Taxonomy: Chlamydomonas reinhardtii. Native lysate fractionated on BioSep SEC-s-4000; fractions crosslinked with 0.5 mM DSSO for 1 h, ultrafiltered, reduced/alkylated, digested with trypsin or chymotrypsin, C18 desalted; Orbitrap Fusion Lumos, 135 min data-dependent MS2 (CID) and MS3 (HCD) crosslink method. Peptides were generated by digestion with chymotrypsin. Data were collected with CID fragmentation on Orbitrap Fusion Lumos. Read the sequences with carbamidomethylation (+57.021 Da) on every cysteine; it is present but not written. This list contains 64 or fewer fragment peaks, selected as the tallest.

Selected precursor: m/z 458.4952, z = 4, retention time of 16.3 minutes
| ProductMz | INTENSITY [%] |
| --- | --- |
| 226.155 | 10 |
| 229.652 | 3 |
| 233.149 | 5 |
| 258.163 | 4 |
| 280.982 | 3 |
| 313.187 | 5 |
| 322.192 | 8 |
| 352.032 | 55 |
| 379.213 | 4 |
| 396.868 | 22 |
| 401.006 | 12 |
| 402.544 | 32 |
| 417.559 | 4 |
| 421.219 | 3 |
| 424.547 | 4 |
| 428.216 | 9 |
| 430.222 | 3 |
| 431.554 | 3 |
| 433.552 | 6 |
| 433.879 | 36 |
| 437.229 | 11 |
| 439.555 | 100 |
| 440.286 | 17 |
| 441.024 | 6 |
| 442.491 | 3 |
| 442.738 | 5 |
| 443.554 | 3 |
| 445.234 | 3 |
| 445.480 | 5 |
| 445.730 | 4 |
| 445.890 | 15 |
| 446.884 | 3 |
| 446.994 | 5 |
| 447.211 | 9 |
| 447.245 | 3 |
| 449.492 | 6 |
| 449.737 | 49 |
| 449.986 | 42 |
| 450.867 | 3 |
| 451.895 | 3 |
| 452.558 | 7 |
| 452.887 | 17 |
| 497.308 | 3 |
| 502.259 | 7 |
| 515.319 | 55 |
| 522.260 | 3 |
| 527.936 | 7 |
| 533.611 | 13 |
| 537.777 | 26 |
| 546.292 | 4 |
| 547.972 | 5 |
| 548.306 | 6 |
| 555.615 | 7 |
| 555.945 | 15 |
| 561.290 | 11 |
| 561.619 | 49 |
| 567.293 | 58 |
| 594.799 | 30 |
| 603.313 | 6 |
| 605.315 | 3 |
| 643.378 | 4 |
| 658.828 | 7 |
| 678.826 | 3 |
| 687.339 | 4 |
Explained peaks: 233.149 [y_2]; 229.652 [y_4++]; 515.319 [y_5]; 258.163 [y_5++]; 643.378 [y_6]; 322.192 [y_6++]; 379.213 [y_7++]; 502.259 [b_10++]; 537.777 [b_11++]; 594.799 [b_12++]; 396.868 [b_12+++]; 658.828 [b_13++]; 439.555 [b_13+++]; 687.339 [b_14++]; 533.611 [b_16+++]; 567.293 [b_17+++]; 440.286 [y_4-H2O]; 497.308 [y_5-H2O]; 313.187 [y_6-H2O++]; 678.826 [b_14-NH3++]; 226.155 [internal PK]
Call: M[+15.9949]SIRRAGSAGANQGPKTL - good
Theoretical neutral mass: 1829.9530 Da | Precursor error: -0.7 ppm | Backbone bonds with an ion: 7 of 17 | Organism: Chlamydomonas reinhardtii